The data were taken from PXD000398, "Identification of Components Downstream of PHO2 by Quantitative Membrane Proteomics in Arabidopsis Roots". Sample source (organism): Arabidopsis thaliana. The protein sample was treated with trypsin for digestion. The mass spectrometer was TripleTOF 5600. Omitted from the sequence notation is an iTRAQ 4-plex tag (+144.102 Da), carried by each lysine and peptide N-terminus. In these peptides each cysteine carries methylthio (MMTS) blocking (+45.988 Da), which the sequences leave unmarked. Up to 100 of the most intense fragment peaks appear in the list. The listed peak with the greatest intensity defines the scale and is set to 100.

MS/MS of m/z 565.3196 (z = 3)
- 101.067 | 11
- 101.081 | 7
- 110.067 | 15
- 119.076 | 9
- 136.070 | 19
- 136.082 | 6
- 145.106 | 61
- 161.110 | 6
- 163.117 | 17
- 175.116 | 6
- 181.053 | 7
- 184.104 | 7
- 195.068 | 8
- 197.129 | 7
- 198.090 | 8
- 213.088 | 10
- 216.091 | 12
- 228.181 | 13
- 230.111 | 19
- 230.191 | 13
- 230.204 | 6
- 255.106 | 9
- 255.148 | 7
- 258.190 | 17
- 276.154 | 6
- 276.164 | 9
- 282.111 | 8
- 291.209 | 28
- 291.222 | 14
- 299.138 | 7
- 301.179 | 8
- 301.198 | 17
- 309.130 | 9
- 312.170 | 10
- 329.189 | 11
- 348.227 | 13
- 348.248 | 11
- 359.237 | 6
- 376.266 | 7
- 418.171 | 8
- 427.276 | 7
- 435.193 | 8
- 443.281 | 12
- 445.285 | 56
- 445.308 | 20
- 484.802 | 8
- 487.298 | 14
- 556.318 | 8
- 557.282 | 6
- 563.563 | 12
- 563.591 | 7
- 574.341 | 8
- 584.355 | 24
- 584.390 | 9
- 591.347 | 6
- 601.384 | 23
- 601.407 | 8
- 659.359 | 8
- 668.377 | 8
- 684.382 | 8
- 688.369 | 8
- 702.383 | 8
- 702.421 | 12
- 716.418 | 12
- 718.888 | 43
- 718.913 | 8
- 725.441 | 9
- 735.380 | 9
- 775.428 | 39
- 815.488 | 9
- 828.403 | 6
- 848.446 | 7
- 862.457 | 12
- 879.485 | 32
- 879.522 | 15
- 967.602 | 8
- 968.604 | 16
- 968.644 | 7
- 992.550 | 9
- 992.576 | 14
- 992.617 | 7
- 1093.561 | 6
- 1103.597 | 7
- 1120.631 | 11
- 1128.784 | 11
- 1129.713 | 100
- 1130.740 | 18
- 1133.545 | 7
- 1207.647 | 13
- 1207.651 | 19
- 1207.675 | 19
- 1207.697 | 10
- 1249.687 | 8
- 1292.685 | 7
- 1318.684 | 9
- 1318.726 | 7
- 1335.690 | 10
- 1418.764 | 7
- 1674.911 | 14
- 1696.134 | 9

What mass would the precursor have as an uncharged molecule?
Result 1692.937 Da; calc: (m/z − 1.00728) × 3.

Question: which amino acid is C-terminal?
It is lysine (K).

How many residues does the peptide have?
Length: 12 residues.

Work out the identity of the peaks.
y3 at 445.29, y4 at 601.38, y4²⁺ at 301.20, y5 at 716.42, y6 at 879.49, y7 at 992.58, y8 at 1120.63, y9 at 1207.65, y10 at 1335.69, y11²⁺ at 718.89, b1 at 258.19, b2 at 359.24, b3 at 487.30, b4 at 574.34, b5 at 702.38, b6 at 815.49, b8 at 1093.56, b9 at 1249.69, y3-H2O at 427.28, y4-NH3 at 584.36, y6-NH3 at 862.46, y8-NH3 at 1103.60, y10-NH3 at 1318.68, y10-H2O²⁺ at 659.36, y11-H2O at 1418.76, b4-H2O at 556.32, b5-H2O at 684.38

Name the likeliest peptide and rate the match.
ITQSQIYDRPGK (99%)

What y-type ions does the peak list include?
y3, y4, y5, y6, y7, y8, y9, y10 and y11.

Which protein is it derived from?
Protein DEFECTIVE IN EXINE FORMATION 1 (DEX1, F4IYM4), residues 806 to 817; it is shared, with other genes numbering 3.

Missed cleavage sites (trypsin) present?
Zero missed sites.

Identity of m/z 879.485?
m/z 879.485 is y6: the last 6 residues (YDRPGK), charge 1+.